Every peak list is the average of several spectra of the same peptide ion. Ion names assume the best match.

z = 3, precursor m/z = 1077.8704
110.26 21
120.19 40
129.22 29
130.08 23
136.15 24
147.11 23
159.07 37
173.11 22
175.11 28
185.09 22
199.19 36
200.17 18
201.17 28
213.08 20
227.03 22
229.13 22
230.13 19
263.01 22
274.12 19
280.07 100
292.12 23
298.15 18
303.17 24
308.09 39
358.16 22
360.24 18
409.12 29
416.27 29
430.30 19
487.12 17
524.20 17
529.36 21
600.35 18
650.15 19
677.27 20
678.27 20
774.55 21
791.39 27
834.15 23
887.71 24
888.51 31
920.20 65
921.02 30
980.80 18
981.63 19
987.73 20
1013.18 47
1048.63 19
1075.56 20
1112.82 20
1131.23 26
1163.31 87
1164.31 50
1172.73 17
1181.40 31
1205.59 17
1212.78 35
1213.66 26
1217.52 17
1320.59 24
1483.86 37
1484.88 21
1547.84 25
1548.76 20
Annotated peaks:
147.11,y1 +K
303.17,y3 +GV
416.27,y4 +L
529.36,y5 +L
600.35,y6 +A
1075.56,y10
1547.84,y14
920.20,y17++ +PGH
1013.18,y18++ +W
1048.63,y19++ +A
1112.82,y21++ +GA
1163.31,y22++ +T
1212.78,y23++ +V
308.09,b2 +C[+57.0215]F
409.12,b3 +T
524.20,b4 +D
229.13,y2-NH3
677.27,b6-H2O
791.39,b7-NH3
280.07,a2
774.55,b15++ or y14++
834.15,y15-H2O++ or b16-H2O++
120.19,imm F
159.07,imm W
1548.76,y14 isotope
Rank 1: C[+57.0215]FTDGNLVTGAAWPGHPEFVSQLM[+15.9949]ALLGVK
Certainty: 0.99
Modified residues: carbamidomethylation on C1 and oxidation on M24
Monoisotopic mass: 3230.5893 Da
Matched intensity: 47%
Bond coverage: 16 of 29

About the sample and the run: The sample material stems from Zea mays. Fragmentation method: HCD. Low-resolution MS/MS; allow 0.5 m/z on fragment masses.